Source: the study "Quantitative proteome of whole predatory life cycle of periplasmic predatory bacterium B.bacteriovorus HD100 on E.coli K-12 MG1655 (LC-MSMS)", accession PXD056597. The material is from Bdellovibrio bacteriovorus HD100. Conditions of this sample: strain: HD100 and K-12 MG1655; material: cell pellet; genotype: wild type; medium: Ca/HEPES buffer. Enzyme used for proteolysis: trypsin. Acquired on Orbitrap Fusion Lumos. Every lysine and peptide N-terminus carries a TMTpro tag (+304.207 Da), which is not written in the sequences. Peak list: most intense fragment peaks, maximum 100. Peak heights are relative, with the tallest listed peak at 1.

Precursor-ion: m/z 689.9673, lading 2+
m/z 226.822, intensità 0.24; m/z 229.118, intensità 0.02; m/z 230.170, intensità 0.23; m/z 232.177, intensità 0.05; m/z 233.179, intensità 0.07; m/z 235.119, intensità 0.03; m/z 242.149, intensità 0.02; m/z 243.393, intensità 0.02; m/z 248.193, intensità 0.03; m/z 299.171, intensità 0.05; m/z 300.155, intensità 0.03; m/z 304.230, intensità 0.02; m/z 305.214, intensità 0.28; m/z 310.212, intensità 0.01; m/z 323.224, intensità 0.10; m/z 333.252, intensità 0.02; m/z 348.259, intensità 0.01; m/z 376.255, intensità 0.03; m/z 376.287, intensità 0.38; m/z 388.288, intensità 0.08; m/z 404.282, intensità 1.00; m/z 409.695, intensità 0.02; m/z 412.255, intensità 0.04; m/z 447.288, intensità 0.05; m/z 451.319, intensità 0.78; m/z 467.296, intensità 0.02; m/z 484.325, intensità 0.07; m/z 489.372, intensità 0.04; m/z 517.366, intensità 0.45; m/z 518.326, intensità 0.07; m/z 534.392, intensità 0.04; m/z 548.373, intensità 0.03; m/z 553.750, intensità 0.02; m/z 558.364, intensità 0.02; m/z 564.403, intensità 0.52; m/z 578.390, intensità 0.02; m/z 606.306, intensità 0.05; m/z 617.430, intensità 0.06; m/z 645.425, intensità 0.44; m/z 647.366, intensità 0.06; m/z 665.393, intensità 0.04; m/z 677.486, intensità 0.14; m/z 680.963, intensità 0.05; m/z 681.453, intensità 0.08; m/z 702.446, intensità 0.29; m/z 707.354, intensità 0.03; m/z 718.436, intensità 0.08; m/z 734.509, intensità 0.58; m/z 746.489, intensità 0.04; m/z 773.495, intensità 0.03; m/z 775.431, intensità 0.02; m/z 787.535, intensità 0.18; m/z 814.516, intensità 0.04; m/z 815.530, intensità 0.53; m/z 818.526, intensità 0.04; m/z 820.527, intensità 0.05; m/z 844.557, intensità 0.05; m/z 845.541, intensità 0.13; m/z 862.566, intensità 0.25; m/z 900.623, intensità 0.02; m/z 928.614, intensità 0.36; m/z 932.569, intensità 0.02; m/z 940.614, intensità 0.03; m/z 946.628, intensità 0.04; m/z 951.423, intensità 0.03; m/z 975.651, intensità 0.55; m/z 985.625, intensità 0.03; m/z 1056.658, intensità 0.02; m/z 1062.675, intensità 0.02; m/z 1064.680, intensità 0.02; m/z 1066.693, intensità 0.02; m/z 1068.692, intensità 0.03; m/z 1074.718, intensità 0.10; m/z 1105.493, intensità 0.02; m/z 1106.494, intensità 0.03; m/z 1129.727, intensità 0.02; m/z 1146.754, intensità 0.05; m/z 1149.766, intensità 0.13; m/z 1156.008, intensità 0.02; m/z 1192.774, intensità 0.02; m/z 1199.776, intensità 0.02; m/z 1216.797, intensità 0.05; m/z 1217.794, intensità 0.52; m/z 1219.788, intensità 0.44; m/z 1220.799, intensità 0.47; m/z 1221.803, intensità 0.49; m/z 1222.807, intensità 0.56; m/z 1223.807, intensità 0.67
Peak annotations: [(451.319, "y1 +K"), (564.403, "y2 +L"), (677.486, "y3 +L"), (734.509, "y4 +G"), (862.566, "y5 +Q"), (975.651, "y6 +L"), (404.282, "b1 +V"), (517.366, "b2 +L"), (645.425, "b3 +Q"), (702.446, "b4 +G"), (815.530, "b5 +L"), (928.614, "b6 +L"), (845.541, "y5-NH3"), (376.287, "a1"), (489.372, "a2"), (617.430, "a3"), (787.535, "a5"), (900.623, "a6"), (680.963, "parent-H2O++"), (681.453, "parent-NH3++"), (242.149, "internal LQ"), (299.171, "internal LQG"), (412.255, "internal LQGL"), (305.214, "cleaved tag")]
Suggested sequence: VLQGLLK
Reliability: 0.99
Not ruled out: -
Mods: only the fixed ones
Elemental formula: C52[13C]14H117N11[15N]4O15
Mass error: -0.3 ppm
Explained intensity: 56%
Protein match: Malonyl CoA-acyl carrier protein transacylase (fabD, Q6MLJ6)
Neutral mass: 1377.920 Da
Order taken from the database: none